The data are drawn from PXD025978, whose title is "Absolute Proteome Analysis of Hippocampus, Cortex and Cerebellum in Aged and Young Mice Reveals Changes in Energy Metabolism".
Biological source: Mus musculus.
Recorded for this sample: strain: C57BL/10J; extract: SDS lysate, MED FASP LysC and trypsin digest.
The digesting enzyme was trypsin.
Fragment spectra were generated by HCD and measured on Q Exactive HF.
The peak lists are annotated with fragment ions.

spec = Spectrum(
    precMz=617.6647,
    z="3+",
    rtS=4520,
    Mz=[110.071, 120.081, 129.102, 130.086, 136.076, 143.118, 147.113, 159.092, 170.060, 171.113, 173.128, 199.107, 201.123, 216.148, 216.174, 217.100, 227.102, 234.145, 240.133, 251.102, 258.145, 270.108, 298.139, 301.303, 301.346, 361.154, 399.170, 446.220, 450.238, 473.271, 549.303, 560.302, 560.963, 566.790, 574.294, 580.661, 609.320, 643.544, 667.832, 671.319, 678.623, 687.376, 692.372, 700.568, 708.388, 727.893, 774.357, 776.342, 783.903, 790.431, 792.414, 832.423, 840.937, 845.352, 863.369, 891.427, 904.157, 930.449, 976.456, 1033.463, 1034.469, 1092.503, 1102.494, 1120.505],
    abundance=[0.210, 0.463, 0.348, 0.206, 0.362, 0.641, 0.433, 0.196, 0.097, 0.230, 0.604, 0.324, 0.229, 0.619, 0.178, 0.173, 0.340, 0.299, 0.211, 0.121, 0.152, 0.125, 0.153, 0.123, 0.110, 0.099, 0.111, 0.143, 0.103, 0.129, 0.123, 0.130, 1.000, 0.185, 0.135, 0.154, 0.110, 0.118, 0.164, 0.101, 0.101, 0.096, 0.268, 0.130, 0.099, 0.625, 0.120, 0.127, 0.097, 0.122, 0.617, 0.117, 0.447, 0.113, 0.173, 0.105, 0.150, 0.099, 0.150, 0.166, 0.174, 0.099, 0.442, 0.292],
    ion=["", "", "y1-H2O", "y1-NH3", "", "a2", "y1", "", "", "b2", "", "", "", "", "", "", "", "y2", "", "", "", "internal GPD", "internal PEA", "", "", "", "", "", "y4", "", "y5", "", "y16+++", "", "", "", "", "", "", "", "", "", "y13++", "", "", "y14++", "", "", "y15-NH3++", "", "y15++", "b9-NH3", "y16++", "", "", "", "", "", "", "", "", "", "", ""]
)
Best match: GLPEAPRAGPDLQVCLSK
Conf.: 90%
Theoretical neutral mass: 1849.9720 Da | Matched intensity: 40% | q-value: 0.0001 | Precursor neutral mass: 1849.972 Da